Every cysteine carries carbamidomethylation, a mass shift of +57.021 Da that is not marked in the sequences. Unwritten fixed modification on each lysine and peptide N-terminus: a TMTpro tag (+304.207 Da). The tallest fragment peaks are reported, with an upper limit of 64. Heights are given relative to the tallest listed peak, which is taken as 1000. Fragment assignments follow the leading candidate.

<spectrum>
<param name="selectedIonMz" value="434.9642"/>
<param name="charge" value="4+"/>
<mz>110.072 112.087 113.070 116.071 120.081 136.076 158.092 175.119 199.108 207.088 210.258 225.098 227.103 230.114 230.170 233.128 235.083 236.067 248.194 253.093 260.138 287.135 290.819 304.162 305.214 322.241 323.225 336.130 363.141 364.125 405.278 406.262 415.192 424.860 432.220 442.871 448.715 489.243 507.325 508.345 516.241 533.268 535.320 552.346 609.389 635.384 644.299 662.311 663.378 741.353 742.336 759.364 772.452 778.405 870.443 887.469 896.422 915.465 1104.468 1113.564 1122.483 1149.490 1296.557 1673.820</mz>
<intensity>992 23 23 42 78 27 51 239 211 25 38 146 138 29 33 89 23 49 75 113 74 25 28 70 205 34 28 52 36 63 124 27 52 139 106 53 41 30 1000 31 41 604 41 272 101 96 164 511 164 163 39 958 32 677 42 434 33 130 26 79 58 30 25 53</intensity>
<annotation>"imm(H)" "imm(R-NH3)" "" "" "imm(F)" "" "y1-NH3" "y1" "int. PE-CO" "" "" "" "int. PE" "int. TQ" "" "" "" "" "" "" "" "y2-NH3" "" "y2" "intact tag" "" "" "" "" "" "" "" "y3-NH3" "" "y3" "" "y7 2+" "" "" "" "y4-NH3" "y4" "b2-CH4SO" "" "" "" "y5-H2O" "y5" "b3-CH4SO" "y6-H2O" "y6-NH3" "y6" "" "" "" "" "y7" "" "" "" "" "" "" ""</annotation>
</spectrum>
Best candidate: M[+15.9949]FQNHPETQER (prob. 99%)
Modified residues: oxidation on M1
Chemical formula: C67[13C]7H114N20[15N]2O24S
Theoretical neutral mass: 1735.8273 Da
Intensity explained: 53%
Cleavages seen: 7 of 10
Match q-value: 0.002
Protein: Myoglobin (MB, A0A9F2N9H4)
Residues: 33-43
Protein's organism: Python bivittatus
Stretches of unproven order: M1-N4

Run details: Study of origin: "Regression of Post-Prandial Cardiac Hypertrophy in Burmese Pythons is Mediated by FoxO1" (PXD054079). Sample species: Python bivittatus. Conditions of this sample: material: heart ventricle tissue; mixed: pooled feeding timepoints (TMT multiplex). Proteins were cut into peptides with trypsin. Spectra were acquired on Q Exactive HF-X. Where isotope peaks gave a fragment's charge, it was converted to its singly charged m/z.